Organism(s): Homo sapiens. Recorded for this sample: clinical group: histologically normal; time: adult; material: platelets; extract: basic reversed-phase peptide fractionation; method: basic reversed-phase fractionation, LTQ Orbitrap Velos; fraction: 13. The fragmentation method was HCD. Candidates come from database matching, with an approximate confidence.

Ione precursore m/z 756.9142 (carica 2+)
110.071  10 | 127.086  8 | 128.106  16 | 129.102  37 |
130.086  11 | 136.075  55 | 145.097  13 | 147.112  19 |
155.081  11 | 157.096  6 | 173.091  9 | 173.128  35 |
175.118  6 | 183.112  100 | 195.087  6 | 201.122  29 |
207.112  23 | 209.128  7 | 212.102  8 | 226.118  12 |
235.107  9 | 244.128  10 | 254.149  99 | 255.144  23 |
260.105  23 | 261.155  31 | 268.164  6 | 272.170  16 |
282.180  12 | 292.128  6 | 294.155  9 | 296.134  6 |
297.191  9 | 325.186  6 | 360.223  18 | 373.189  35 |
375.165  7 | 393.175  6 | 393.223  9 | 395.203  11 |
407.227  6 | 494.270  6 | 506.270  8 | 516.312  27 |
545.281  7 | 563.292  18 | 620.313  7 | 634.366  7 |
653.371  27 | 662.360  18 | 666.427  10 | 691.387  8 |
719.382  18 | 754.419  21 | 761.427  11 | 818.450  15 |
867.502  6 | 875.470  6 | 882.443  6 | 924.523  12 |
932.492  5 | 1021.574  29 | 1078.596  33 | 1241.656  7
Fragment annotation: y1 (147.112) | y2 (261.155) | y3 (360.223) | y5 (516.312) | y6 (653.371) | y7 (754.419) | y8 (867.502) | y9 (924.523) | y10 (1021.574) | y11 (1078.596) | y12 (1241.656) | b2 (201.122) | y1-H2O (129.102) | y1-NH3 (130.086) | y2-NH3 (244.128) | b2-H2O (183.112) | b3-H2O (254.149) | a2 (173.128) | int(GP-CO) (127.086) | int(TA-CO) (145.097) | int(GP) (155.081) | int(GV) (157.096) | int(TA) (173.091) | int(HG) (195.087) | int(AY-CO) (207.112) | int(GPG) (212.102) | int(AY) (235.107) | int(PGL) (268.164) | int(AYG) (292.128) | int(HGV) (294.155) | int(THG) (296.134) | int(GPGL) (325.186) | int(YGPG) (375.165) | int(TAYG) (393.175) | int(HGVV) (393.223) | int(THGV) (395.203) | int(PGLTH) (506.270) | int(PGLTHG) (563.292) | imm. H (110.071) | imm. Y (136.075)
Leading candidate: VTAYGPGLTHGVVNK
Posterior probability: 0.99
Could also be: none in contention
Modifications: none
Formula: C68H109N19O20
Bonds covered: 12 of 14
Protein's organism: Homo sapiens
Measured neutral mass: 1511.814 Da